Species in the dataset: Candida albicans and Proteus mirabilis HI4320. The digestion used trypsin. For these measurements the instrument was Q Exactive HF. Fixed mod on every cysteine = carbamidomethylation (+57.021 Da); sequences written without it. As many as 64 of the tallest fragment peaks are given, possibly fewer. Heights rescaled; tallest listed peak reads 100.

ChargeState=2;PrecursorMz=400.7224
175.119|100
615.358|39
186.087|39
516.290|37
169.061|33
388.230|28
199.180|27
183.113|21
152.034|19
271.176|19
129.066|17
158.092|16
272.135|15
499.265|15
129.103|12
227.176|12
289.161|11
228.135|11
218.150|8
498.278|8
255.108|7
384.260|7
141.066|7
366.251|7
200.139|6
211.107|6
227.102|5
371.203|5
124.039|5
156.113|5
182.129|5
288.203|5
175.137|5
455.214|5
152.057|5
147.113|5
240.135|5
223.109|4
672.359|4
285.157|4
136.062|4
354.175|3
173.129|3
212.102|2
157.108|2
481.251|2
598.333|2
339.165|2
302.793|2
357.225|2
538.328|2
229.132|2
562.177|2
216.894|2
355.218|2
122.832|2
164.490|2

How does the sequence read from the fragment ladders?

Neutral mass 799.430 Da (precursor m/z 400.7224, 2+).

y fragments, read from the C-terminus, starting with one water and one proton (19.018):
y1 175.119: +156.101 = R
y2 289.161: +114.042 = N
y3 388.230: +99.069 = V
y4 516.290: +128.060 = Q
y5 615.358: +99.068 = V
Delta (MH+ - last y): 185.08 = a gap that fits A + N, or G + Q (order open)

b ladder from the N-terminus, baseline proton = 1.007:
b2 186.087: +185.080 = a gap that fits A + N, or G + Q (order open)
b3 285.157: +99.070 = V

These steps get as far as <gap 185.080>VQVNR, leaving the gaps open.

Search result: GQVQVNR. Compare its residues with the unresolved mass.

185.080: GQ, 185.080 by calculation
The whole peptide comes to 799.430 Da, against 799.430 measured.

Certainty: firm, 99%
What each peak is:
| m/z | ion |
|---|---|
| 157.108 | y1-H2O+ |
| 158.092 | a2+ |
| 169.061 | b2-NH3+ |
| 175.119 | y1+ |
| 186.087 | b2+ |
| 200.139 | internal QV-CO |
| 228.135 | internal QV |
| 272.135 | y2-NH3+ |
| 285.157 | b3+ |
| 289.161 | y2+ |
| 371.203 | y3-NH3+ |
| 388.230 | y3+ |
| 498.278 | y4-H2O+ |
| 499.265 | y4-NH3+ |
| 516.290 | y4+ |
| 598.333 | y5-NH3+ |
| 615.358 | y5+ |